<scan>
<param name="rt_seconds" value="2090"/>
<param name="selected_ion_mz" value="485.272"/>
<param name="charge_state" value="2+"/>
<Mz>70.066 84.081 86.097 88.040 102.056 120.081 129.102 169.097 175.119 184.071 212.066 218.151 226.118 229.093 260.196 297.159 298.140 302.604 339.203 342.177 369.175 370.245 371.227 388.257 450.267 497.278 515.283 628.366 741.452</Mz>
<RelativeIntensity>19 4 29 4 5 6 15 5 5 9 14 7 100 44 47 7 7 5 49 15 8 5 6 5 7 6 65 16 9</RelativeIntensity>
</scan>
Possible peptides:
- NNIIPAEAK [firm]
Mods: none
Monoisotopic mass: 968.5291 Da
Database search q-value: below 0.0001
Precursor neutral mass: 968.529 Da
Residues the ladder does not order: P5-E7, A8-K9
Peak labels: 218.151 y2+ +AK, 515.283 y5+ +PAE, 628.366 y6+ +I, 741.452 y7+ +I, 371.227 y7++, 229.093 b2+ +NN, 342.177 b3+ +I, 129.102 y1-H2O+, 497.278 y5-H2O+, 212.066 b2-NH3+, 169.097 int PA, 298.140 int PAE, 369.175 int PAEA, 70.066 Imm-P, 84.081 Imm-K-NH3, 86.097 Imm-L/I, 102.056 Imm-E

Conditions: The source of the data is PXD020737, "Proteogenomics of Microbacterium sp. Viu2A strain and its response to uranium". Material from Microbacterium sp. was analysed. Conditions of this sample: strain: Viu2A. Protein digestion was performed with trypsin. What were the spectra measured on? Q Exactive HF.